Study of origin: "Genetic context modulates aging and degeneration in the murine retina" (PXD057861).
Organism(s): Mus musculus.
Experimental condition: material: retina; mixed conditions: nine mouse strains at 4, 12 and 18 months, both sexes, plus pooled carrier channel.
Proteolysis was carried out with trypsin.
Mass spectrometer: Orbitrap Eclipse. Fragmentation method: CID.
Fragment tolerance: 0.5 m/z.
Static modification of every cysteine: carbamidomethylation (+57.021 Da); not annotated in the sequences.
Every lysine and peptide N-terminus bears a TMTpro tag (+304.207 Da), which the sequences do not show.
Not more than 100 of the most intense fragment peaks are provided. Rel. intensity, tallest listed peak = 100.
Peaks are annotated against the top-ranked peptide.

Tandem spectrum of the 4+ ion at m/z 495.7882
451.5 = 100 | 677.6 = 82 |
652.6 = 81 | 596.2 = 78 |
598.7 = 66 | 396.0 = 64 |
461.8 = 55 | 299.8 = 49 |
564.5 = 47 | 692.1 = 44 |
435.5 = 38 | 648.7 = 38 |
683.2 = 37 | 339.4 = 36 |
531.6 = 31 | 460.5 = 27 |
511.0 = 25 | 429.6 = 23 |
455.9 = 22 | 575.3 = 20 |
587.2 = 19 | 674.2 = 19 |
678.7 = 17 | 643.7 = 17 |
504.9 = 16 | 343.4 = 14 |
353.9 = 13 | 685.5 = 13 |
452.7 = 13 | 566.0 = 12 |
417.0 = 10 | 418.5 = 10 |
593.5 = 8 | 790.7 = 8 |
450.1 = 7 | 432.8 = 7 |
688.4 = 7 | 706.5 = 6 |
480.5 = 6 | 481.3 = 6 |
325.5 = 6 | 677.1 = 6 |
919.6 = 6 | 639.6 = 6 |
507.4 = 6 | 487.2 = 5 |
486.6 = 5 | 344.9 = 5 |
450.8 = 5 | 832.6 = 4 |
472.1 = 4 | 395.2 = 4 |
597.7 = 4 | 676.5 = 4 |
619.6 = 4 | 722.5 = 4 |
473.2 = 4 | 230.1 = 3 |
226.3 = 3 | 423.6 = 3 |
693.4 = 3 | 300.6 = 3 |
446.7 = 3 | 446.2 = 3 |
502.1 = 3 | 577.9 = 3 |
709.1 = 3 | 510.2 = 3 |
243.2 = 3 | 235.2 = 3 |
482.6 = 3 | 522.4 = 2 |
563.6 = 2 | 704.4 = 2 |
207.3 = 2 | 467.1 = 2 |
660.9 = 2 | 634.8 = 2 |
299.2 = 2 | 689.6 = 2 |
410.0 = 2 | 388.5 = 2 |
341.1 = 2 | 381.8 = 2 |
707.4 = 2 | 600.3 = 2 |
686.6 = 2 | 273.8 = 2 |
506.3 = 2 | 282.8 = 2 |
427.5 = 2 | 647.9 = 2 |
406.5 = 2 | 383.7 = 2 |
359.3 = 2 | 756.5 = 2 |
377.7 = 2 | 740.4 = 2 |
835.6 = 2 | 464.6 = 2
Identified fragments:
| m/z | ion |
|---|---|
| 343.4 | y3++ |
| 417.0 | y4++ |
| 451.5 | y1+ |
| 460.5 | b6++ |
| 507.4 | b2+ |
| 511.0 | b7++ |
| 531.6 | y6++ |
| 564.5 | b3+ |
| 566.0 | b8-H2O++ |
| 575.3 | b8++ |
| 596.2 | y7++ |
| 598.7 | y2+ |
| 643.7 | y8-H2O++ |
| 648.7 | b9++ |
| 652.6 | y8++ |
| 677.6 | b4+ |
| 678.7 | b4+ isotope |
| 683.2 | b10-H2O++ |
| 685.5 | y3+ |
| 686.6 | y3+ isotope |
| 692.1 | b10++ |
| 709.1 | y9++ |
| 790.7 | b5+ |
| 832.6 | y4+ |
| 919.6 | b6+ |
Proposed sequence: TTGIIETQFSFK
Match confidence: 99%
Runners-up: none
Modified residues: only the fixed ones | Chemical formula: C79[13C]14H148N16[15N]4O26 | Monoisotopic mass: 1979.1225 Da | Share of listed intensity explained: 57% | Bond coverage: 10 of 11 | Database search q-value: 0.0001 | Measured neutral mass: 1979.124 Da | Order taken from the database: T1-T2